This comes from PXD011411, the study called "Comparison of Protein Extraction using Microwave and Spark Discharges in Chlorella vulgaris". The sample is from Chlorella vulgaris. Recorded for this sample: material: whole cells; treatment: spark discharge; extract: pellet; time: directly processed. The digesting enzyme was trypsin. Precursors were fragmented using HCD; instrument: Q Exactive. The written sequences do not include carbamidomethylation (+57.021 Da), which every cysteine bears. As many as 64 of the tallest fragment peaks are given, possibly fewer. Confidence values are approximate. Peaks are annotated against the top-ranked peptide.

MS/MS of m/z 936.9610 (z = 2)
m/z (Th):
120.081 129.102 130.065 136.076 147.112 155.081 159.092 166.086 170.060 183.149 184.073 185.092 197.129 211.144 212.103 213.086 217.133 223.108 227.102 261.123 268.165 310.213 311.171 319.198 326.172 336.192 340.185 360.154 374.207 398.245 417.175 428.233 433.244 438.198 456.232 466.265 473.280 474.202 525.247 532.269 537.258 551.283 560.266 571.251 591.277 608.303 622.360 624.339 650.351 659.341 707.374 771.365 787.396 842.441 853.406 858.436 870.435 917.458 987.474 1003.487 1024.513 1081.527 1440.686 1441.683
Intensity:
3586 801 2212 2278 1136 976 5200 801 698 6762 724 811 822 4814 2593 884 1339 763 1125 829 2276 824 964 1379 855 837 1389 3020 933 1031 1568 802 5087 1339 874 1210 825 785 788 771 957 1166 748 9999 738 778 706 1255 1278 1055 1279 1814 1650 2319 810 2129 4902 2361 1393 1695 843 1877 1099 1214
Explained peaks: 166.09 -> y1, 223.11 -> y2, 336.19 -> y3, 433.24 -> y4, 1003.49 -> y10, 197.13 -> b2, 311.17 -> b3, 650.35 -> b6, 707.37 -> b7, 870.44 -> b8, 1024.51 -> b10, 1081.53 -> b11, 1440.69 -> b14, 853.41 -> b8-NH3, 622.36 -> a6, 842.44 -> a8, 212.10 -> PGG internal, 268.17 -> PLG internal, 326.17 -> DPL internal, 340.19 -> PEL internal, 360.15 -> PFD internal, 417.18 -> GPFD internal, 438.20 -> PNPE internal, 551.28 -> PNPEL internal, 571.25 -> PGGPFD internal, 608.30 -> PNPELG internal, 120.08 -> immonium F, 136.08 -> immonium Y, 1441.68 -> b14 M+1
Assignment: VPNPELGYPGGPFDPLGF (confidence 99%)
Mods: none; Molecular formula: C90H125N19O25; Precursor mass error: -1.0 ppm; Matched intensity: 52%; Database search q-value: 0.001; Protein: Chlorophyll a-b binding protein, chloroplastic (D9Q98_003933, A0A9D4TRC3); Protein positions: 163-180; Measured neutral mass: 1871.907 Da; Specificity: one end was not made by the enzyme; Order not fixed by the main ion series: V1-P2, P4-L6, P9-G10, P12-D14